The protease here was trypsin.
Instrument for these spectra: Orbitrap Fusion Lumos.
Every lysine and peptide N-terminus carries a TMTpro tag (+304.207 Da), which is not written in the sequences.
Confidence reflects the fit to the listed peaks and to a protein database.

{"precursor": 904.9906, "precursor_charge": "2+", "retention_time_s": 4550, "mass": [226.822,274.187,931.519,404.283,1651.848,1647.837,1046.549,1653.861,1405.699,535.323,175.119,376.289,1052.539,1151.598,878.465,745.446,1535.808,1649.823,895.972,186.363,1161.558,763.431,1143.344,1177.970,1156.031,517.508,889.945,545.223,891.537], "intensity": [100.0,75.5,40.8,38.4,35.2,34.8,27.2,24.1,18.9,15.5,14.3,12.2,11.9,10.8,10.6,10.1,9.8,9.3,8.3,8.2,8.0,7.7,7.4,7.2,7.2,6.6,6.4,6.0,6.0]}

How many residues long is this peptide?
Peptide length = 14 residues.

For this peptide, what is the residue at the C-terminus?
R, arginine.

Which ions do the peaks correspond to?
mz,ion
175.12,y1 +R
274.19,y2 +V
931.52,y9
1046.55,y10 +D
1161.56,y11 +D
1405.70,y13 +MI
404.28,b1 +V
535.32,b2 +M
763.43,b4 +ID
878.47,b5 +D
1052.54,b7 +SS
1151.60,b8 +V
1535.81,b12
376.29,a1

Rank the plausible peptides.
VMIDDSSVVIGDVR
Chance of being right: 99%